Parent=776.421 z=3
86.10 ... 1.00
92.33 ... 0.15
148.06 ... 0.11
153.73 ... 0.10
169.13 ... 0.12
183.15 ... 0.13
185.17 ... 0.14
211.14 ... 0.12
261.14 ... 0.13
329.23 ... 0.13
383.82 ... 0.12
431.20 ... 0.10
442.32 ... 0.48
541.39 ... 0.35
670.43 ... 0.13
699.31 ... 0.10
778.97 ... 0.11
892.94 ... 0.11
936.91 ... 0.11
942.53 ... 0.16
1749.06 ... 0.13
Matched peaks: 148.06 y(1) +E, 261.14 y(2) +I, 329.23 b(2) +[+144.1021]-AI, 442.32 b(3) +L, 541.39 b(4) +V, 670.43 b(5) +E, 942.53 b(8) +SGQ, 183.15 int. PL-CO, 211.14 int. PL, 86.10 L/I immonium
Plausible peptides:
- [+144.1021]-AILVESGQPVEFDEPLVVIE: 0.90
Formula: C104[13C]3H171N22[15N]O34
Intensity explained: 68%
Bond coverage: 7 of 19
Observed mass: 2326.241 Da

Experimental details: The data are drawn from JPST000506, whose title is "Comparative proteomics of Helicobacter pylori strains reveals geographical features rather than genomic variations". Conditions of this sample: organism: Helicobacter pylori. Proteins were proteolysed with trypsin.